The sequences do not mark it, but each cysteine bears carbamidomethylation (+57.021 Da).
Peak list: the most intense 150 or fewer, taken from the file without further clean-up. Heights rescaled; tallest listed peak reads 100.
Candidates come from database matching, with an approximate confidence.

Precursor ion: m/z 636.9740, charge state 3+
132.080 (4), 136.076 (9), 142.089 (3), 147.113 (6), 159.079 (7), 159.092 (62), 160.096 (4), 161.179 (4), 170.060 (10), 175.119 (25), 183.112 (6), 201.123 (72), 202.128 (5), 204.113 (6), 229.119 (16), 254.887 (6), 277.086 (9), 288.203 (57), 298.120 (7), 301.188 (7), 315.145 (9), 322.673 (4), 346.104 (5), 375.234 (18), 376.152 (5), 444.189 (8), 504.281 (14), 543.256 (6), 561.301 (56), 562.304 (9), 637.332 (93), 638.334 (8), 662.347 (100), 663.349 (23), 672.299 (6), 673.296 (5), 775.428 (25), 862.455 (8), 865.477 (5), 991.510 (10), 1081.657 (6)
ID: DIWQEVM(ox)ESLTGESLR
Conf.: 99%
Also possible: none found
Theoretical neutral mass: 1907.8935 Da
Precursor error: +3.5 ppm
Matched intensity: 74%
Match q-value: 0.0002
From protein: Acid phosphatase (NEMVEDRAFT_v1g239170, A7RLP2)
Protein's organism: Nematostella vectensis
Residues the ladder does not order: D1-I2, W3-Q4, V6-M7
Fragment annotation:
mz,ion
159.092,Imm-W
160.096,Imm-W isotope
175.119,y1
201.123,a2
202.128,a2 isotope
229.119,b2
277.086,int M(ox)E
288.203,y2
315.145,int WQ
322.673,y6-H2O++
375.234,y3
376.152,int EVM(ox)
444.189,int WQE
504.281,y4
543.256,b4
561.301,y5
562.304,y5 isotope
662.347,y6
663.349,y6 isotope
672.299,b5
673.296,b5 isotope
775.428,y7
862.455,y8
991.510,y9

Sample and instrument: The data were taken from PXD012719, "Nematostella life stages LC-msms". The analysed material came from Nematostella vectensis. The protease here was trypsin. Tandem mass spectra were obtained on Q Exactive by means of HCD fragmentation.